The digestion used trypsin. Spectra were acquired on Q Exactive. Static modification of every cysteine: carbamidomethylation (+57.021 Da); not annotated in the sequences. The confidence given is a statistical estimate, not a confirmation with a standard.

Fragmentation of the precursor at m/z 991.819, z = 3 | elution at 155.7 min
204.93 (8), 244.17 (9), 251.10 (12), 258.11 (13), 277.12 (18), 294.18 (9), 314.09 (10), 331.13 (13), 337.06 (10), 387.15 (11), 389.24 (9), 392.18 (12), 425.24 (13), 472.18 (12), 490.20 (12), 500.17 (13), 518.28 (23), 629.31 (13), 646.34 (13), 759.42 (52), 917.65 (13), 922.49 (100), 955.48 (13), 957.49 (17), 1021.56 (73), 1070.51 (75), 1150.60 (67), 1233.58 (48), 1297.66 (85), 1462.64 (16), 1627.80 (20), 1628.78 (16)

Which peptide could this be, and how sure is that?
EDSWKPLVDYIDSQFEVYLQEELK [0.99]

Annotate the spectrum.
389.24 = y3, 518.28 = y4, 646.34 = y5, 759.42 = y6, 922.49 = y7, 1021.56 = y8, 1150.60 = y9, 1297.66 = y10, 1627.80 = y13, 955.48 = b8, 1070.51 = b9, 1233.58 = b10, 629.31 = y5-NH3, 314.09 = b3-H2O, 500.17 = b4-H2O, 258.11 = internal QE, 277.12 = internal FE, 331.13 = internal DSQ, 392.18 = internal DYI, 425.24 = internal PLVD

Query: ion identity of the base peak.
At m/z 922.49 the ion is y7, which denotes the last 7 residues (YLQEELK), charge 1+.

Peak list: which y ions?
y3, y4, y5, y6, y7, y8, y9, y10 and y13.

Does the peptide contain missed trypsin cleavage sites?
There are none.

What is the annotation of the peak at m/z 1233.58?
The m/z 1233.58 peak is b10, meaning the first 10 residues (EDSWKPLVDY), charge 1+.